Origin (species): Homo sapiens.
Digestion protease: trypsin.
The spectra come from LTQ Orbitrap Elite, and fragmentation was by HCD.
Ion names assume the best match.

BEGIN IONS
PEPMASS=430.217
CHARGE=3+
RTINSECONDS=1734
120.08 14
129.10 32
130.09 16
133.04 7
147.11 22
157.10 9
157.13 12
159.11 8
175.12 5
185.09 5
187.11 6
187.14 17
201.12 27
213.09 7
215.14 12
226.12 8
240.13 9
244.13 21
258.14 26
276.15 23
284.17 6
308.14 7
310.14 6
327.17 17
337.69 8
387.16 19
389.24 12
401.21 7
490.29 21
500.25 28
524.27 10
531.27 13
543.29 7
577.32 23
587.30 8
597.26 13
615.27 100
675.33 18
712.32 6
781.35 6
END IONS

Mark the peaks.
147.11 y(1) | 276.15 y(2) | 389.24 y(3) | 490.29 y(4) | 577.32 y(5) | 337.69 y(6)^2+ | 587.30 y(10)^2+ | 500.25 b(4) | 615.27 b(5) | 308.14 b(5)^2+ | 712.32 b(6) | 129.10 y(1)-18 | 130.09 y(1)-17 | 258.14 y(2)-18 | 597.26 b(5)-18 | 781.35 b(7)-18 | 201.12 a(2) | 157.10 int. PS-28 | 185.09 int. PS | 187.14 int. TI-28 | 213.09 int. DP | 215.14 int. TI | 387.16 int. RDD

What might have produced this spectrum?
DLRDDPSTIEK (99%)

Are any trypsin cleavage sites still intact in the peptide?
Yes: after R3 (1 in all).

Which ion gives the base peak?
mz=615.27; ion=b(5); description=the first 5 residues (DLRDD), charge 1+

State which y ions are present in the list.
y1, y2, y3, y4, y5, y6 and y10.